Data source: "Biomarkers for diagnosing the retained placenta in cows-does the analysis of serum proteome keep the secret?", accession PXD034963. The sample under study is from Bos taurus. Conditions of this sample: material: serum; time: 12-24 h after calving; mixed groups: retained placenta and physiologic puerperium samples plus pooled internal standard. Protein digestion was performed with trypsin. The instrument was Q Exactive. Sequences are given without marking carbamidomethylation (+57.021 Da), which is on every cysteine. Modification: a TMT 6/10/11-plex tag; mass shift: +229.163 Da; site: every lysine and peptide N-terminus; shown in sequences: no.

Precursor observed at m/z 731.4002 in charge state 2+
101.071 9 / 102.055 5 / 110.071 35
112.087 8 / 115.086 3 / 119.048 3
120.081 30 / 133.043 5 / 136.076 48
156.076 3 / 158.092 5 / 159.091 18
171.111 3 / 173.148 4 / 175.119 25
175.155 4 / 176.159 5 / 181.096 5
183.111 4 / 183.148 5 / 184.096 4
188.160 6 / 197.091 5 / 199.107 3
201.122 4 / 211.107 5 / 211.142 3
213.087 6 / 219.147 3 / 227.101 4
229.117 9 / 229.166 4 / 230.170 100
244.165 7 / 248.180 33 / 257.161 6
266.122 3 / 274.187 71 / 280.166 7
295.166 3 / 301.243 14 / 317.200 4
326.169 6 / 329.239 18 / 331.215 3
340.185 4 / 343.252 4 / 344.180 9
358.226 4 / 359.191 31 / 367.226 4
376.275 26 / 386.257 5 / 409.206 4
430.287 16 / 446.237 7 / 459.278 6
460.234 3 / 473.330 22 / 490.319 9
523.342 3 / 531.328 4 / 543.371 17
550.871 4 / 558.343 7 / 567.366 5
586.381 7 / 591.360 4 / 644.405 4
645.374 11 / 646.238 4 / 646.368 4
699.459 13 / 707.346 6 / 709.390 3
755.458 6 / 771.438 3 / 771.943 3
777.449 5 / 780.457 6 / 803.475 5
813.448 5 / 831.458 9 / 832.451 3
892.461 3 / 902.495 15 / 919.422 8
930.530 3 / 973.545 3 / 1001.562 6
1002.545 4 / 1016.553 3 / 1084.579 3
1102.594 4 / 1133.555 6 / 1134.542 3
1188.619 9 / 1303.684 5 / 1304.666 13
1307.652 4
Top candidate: VTLPDFNGDVR
Conf.: very strong
Formula: C62[13C]4H105N16[15N]O20 | Matched intensity: 38% | Cleavages seen: 7 of 10 | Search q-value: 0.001 | Protein's organism: Bos taurus
Marked peaks: imm. R-NH3 = 112.087 | imm. F = 120.081 | y1-NH3 = 158.092 | y1 = 175.119 | intact tag = 230.170 | y2-NH3 = 257.161 | y2 = 274.187 | a1 = 301.243 | int LPD = 326.169 | b1 = 329.239 | b2 = 430.287 | y4 = 446.237 | b3 = 543.371 | y6 = 707.346 | b5 = 755.458 | y8 = 919.422 | b7 = 1016.553 | y10 = 1133.555 | b9 = 1188.619